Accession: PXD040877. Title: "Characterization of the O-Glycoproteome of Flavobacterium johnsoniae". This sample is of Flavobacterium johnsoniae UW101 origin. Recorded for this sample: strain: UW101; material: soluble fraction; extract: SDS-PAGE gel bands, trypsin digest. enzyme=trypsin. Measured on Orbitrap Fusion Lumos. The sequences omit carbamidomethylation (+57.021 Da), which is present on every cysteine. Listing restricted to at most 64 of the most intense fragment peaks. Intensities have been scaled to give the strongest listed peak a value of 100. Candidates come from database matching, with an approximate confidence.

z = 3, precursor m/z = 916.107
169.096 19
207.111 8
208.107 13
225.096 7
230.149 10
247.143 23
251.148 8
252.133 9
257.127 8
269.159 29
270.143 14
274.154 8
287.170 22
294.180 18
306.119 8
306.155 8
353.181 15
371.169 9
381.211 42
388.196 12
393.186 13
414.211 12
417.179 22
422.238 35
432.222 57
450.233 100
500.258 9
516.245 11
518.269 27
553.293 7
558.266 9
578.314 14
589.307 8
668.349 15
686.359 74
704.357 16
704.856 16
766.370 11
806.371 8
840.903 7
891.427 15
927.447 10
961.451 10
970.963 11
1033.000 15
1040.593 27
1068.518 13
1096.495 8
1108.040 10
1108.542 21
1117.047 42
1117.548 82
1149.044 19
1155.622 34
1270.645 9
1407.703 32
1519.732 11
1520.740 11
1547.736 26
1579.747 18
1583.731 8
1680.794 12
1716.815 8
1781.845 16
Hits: {"GTKYPATM(ox)VTTGDHDDRVVPAHSFK": "secure, 99%"}
Bond coverage: 14 of 24
Protein match: prolyl oligopeptidase (Fjoh_1313, A5FKD2)
Location: 619-643
Protein's organism: Flavobacterium johnsoniae
Fragment annotation: int PA = 169.096, int HS = 225.096, int TK = 230.149, b3-H2O = 269.159, b3-NH3 = 270.143, b3 = 287.170, y2 = 294.180, int PAH = 306.155, y3 = 381.211, int PAHS = 393.186, int PATM(ox) = 417.179, a4 = 422.238, b4-H2O = 432.222, b4 = 450.233, y4-H2O = 500.258, int PATM(ox)V = 516.245, y4 = 518.269, y10++ = 578.314, y5 = 589.307, y6-H2O = 668.349, y6 = 686.359, y12++ = 704.357, y12++ isotope = 704.856, y15++ = 840.903, y16++ = 891.427, y9 = 1040.593, y21-CH4SO++ = 1117.047, y21-CH4SO++ isotope = 1117.548, y21++ = 1149.044, y10 = 1155.622, y11 = 1270.645, y12 = 1407.703, y14 = 1579.747, y15 = 1680.794, y16 = 1781.845